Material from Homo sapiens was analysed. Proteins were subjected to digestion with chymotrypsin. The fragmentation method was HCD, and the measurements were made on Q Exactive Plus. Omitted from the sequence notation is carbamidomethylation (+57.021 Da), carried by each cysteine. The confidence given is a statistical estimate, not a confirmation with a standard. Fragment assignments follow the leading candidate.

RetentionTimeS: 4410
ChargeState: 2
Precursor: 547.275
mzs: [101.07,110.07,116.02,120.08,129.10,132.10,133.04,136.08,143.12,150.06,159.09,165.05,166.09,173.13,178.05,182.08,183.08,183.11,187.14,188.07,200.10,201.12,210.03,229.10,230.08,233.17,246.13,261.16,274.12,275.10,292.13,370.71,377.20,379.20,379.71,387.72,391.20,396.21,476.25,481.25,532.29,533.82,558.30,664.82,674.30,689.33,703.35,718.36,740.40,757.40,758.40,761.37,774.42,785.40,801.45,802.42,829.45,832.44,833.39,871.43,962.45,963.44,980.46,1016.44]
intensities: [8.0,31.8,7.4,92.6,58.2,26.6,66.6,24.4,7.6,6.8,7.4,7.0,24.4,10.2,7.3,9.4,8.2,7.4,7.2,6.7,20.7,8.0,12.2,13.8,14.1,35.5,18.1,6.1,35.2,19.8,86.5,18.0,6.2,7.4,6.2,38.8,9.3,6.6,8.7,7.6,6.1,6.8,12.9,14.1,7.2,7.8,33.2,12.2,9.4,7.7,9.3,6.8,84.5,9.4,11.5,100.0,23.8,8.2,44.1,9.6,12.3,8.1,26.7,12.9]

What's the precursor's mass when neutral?
Multiplying (m/z − 1.00728) by 2 gives a neutral mass of 1092.535 Da.

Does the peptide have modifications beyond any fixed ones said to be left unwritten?
No, none.

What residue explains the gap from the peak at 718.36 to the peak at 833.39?
Delta = 115.03; match: aspartate (D) (residue mass 115.03).

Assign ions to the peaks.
{"y1": 132.10, "y2": 292.13, "y3": 391.20, "y6": 718.36, "y7": 833.39, "y8": 980.46, "b2": 261.16, "b4": 532.29, "b6": 703.35, "b7": 802.42, "b8": 962.45, "y2-H2O": 274.12, "y8-NH3": 963.44, "b7-NH3": 785.40, "a2": 233.17, "a7": 774.42, "imm F": 120.08, "imm C(cam)": 133.04}

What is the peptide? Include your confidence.
LFDRNGVCL [high]